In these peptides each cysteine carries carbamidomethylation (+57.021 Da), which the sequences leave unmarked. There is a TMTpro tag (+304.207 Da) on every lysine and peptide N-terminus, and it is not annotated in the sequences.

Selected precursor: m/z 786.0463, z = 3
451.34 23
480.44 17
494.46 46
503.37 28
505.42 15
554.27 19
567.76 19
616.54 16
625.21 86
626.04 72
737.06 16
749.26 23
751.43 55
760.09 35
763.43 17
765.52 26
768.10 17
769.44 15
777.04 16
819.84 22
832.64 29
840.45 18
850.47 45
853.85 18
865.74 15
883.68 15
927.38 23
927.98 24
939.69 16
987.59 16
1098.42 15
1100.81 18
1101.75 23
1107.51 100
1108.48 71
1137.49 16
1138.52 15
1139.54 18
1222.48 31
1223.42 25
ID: EAPFTHFDPSCLFPACR, 0.99
Elemental formula: C100[13C]7H155N25[15N]2O29S2
Monoisotopic mass: 2355.1101 Da
Backbone bonds with an ion: 9 of 16
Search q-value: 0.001
Protein: Carbonic anhydrase 3 (Ca3, P16015)
Protein positions: 172-188
Stretches of unproven order: E1-A2, P3-F4, P9-C11, P14-R17
Fragment ions: y4 = 503.37, y6 = 763.43, y9 = 1107.51, y9^2 = 554.27, y10 = 1222.48, b2 = 505.42, b4 = 749.26, b5 = 850.47, b6 = 987.59, b6^2 = 494.46, b7^2 = 567.76, b8^2 = 625.21, b12^2 = 853.85, b13^2 = 927.38, b8-H2O^2 = 616.54, y9 isotope = 1108.48, y10 isotope = 1223.42

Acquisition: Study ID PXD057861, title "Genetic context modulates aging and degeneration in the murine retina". Sample origin: Mus musculus. Sample details: material: retina; mixed conditions: nine mouse strains at 4, 12 and 18 months, both sexes, plus pooled carrier channel. Proteins were cut into peptides with trypsin. How were the spectra acquired? On Orbitrap Eclipse, using CID. Fragment m/z values are accurate only to about 0.5.